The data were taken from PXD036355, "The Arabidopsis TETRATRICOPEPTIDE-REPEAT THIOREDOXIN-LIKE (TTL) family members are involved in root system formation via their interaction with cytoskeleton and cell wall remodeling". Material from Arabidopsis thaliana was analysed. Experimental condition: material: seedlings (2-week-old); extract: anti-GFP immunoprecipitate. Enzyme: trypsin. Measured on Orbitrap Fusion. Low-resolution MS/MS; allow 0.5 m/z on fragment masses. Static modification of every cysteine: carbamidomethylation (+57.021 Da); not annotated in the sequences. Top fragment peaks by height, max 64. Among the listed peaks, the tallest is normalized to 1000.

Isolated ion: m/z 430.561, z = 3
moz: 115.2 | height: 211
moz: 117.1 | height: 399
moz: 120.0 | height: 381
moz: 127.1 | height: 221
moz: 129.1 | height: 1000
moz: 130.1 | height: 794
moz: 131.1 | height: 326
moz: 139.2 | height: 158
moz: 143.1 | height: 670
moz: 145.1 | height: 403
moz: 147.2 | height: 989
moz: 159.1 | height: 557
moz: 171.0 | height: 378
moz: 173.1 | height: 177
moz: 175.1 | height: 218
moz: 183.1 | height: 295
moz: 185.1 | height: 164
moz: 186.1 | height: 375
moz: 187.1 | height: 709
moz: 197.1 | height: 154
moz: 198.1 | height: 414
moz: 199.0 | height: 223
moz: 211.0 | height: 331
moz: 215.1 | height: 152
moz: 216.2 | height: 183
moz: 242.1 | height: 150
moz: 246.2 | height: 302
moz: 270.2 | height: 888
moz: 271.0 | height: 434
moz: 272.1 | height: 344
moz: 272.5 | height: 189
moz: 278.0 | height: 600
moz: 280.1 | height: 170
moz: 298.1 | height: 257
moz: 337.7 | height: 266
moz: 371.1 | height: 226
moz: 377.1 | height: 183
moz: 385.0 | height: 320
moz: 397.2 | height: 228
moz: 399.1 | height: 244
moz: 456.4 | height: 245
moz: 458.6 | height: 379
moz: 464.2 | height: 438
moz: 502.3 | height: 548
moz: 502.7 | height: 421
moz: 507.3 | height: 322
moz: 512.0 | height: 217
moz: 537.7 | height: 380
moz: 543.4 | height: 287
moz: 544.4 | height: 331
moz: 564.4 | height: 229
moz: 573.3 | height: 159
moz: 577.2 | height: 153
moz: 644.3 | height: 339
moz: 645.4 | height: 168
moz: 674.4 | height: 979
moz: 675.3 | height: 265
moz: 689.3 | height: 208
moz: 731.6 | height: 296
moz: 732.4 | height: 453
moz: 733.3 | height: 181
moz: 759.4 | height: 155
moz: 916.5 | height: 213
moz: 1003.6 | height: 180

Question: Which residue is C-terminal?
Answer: Lysine [K].

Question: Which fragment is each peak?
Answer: y1 +K = 147.2, y2 +M = 278.0, y3 +W = 464.2, y4 +I = 577.2, y5 +P = 674.4, y5^2 = 337.7, y8 +GGK = 916.5, y8^2 = 458.6, y9 +S = 1003.6, y9^2 = 502.3, y10^2 +A = 537.7, y11^2 +A = 573.3, b2 +GS = 145.1, y1-H2O = 129.1, b2-H2O = 127.1, b3-H2O = 198.1, a2 = 117.1, b3 or b6^2 = 216.2, imm W = 159.1, y5 iso1 = 675.3

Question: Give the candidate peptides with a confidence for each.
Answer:
1. GSAASGGKPIWMK (firm, 99%)

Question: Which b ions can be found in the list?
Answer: b2.